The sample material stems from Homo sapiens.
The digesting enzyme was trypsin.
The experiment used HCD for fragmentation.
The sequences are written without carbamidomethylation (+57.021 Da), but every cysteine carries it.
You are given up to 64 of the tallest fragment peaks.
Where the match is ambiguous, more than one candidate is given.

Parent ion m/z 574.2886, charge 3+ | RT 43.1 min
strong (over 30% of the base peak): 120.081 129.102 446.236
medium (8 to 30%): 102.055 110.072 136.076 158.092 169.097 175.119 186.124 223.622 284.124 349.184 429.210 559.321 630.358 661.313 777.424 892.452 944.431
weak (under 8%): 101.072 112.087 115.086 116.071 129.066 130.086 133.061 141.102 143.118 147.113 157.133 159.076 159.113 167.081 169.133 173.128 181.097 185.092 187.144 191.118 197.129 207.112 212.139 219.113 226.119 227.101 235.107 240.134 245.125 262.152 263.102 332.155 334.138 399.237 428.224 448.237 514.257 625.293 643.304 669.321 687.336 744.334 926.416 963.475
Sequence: GKTSGTEPADFALPSSR
Confidence: confident
Modifications: none
Molecular formula: C73H117N21O27
Share of listed intensity explained: 70%
Protein: TP53-binding protein 1 (TP53BP1, Q12888)
Observed mass: 1719.844 Da
Order not shown by the fragments: G1-K2, T3-E7, P8-A9
Annotation: {"446.236": "y4", "120.081": "imm F", "559.321": "y5", "284.124": "PAD internal", "630.358": "y6", "175.119": "y1", "223.622": "y4 2+", "429.210": "y4-NH3", "777.424": "y7", "944.431": "b10", "102.055": "imm E", "892.452": "y8", "169.097": "b2-NH3", "349.184": "y3", "661.313": "b7", "186.124": "b2", "158.092": "y1-NH3", "643.304": "b7-H2O", "235.107": "DF-CO internal", "428.224": "y4-H2O", "159.076": "GT internal", "227.101": "EP internal", "332.155": "y3-NH3", "185.092": "PS internal", "219.113": "FA internal", "207.112": "b5-H2O 2+", "112.087": "imm R-NH3", "263.102": "DF internal", "191.118": "FA-CO internal", "245.125": "y2-NH3", "262.152": "y2", "334.138": "ADF internal", "514.257": "b6-H2O", "926.416": "b10-H2O", "167.081": "PS-H2O internal"}